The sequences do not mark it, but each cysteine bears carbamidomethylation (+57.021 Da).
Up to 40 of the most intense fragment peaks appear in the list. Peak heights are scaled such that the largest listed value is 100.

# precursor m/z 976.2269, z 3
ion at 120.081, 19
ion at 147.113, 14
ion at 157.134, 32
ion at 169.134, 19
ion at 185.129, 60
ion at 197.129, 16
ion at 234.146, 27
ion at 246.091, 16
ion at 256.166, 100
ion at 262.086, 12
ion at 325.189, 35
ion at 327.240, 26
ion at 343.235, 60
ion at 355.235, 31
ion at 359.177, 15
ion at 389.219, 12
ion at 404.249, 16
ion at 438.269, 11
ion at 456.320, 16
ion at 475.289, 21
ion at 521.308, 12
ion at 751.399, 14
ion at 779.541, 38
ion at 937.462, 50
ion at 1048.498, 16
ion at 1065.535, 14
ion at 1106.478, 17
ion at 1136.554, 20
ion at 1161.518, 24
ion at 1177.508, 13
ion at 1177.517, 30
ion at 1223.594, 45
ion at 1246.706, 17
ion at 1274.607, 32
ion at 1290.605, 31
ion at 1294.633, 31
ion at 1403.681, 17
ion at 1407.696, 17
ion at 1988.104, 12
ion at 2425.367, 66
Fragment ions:
mz,ion
256.166,b3
2425.367,y22
343.235,y3
185.129,b2
779.541,y7
325.189,int PVQ
157.134,a2
355.235,b4
327.240,a4
120.081,Imm-F
169.134,int PV-CO
456.320,y4
197.129,int PV
147.113,y1
1988.104,y18
438.269,int PVQL
First choice: AIAVFPVQLTILDDAIHNTDPIILPVK [good, 90%]
Chemical formula: C137H224N32O38 | Monoisotopic mass: 2925.6579 Da | Mass error: +0.3 ppm | Bonds covered: 9 of 26 | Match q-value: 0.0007 | From protein: Eukaryotic translation initiation factor 5B (28H13.240, Q586X2) | Species: Trypanosoma brucei | Residues the ladder does not order: A1-I2, P6-L9, T10-D20, P21-I23, P25-V26

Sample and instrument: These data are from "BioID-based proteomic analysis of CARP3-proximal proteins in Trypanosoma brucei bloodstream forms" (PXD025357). Source organism: Trypanosoma brucei. Recorded for this sample: material: cells; time: bloodstream form. Proteins were cut into peptides with trypsin. Tandem mass spectra were obtained on Q Exactive. Note that fragments of known charge are reported as if singly charged.